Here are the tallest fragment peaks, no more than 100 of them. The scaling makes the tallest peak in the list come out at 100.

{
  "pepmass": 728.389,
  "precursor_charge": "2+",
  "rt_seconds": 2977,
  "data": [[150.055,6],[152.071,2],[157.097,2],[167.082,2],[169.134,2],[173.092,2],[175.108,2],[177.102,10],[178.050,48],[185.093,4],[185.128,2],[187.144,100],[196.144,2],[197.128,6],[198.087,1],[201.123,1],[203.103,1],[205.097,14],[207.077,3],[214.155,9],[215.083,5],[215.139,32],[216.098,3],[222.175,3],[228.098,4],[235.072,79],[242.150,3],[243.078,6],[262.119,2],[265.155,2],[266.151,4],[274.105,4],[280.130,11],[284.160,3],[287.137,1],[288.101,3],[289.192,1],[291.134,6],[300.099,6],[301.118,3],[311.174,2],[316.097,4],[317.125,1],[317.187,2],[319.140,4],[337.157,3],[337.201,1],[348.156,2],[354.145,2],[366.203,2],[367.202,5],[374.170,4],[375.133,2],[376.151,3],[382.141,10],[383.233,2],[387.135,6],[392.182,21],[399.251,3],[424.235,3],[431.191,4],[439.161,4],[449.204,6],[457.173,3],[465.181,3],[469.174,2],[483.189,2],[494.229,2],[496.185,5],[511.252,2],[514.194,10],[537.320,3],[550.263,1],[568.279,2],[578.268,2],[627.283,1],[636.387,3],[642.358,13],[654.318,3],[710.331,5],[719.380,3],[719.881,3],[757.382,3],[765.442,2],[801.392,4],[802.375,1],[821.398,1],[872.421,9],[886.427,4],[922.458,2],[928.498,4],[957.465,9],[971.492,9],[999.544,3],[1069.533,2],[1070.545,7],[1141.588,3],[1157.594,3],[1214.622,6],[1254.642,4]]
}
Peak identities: {"222.18": "y2+ +AK[Label:2H(4)]", "337.20": "y3+ +D", "424.24": "y4+ +S", "537.32": "y5+ +L", "636.39": "y6+ +V", "928.50": "y8+ +YE", "999.54": "y9+ +A", "1214.62": "y11+ +SQ", "242.15": "b2+ +QI", "311.17": "b3-H2O+", "511.25": "b5-NH3+", "802.38": "b7-H2O+", "214.16": "a2+", "719.38": "parent-H2O++", "719.88": "parent-NH3++"}
Interpretation: QISQAYEVLSDAK[Label:2H(4)], 0.85; none of these, 0.15
Formula: C63H98[2H]4N16O23
Cleavages seen: 8 of 12
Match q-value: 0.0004
Protein's organism: Homo sapiens
Measured neutral mass: 1454.763 Da
Order taken from the database: Q1-I2, S3-Q4, Y6-E7, A12-K13

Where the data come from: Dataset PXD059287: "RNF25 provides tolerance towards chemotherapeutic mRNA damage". The sample was prepared from Homo sapiens. The study asks how cells tolerate RNA damage caused by the chemotherapeutic nucleoside analogue azacytidine, and identifies RNF25 as a resistance factor and GCN1/GCN2 as mediators of the integrated stress response. Triple-SILAC-labelled HAP1 cells of different genotypes (control AAVS, RNF25, GCN1 or GCN2 knockout) were treated with cytidine or azacytidine for 4 hours. Labels were pooled, and ubiquitylome (diGly) and phosphoproteome enrichments were analysed. The sample: strain: HAP1; material: cells; dose: 5 µM; time: 4 hours; extract: diGly (ubiquitin remnant) peptide enrichment. Digestion was done with trypsin. Run on Q Exactive Plus, fragmented with HCD.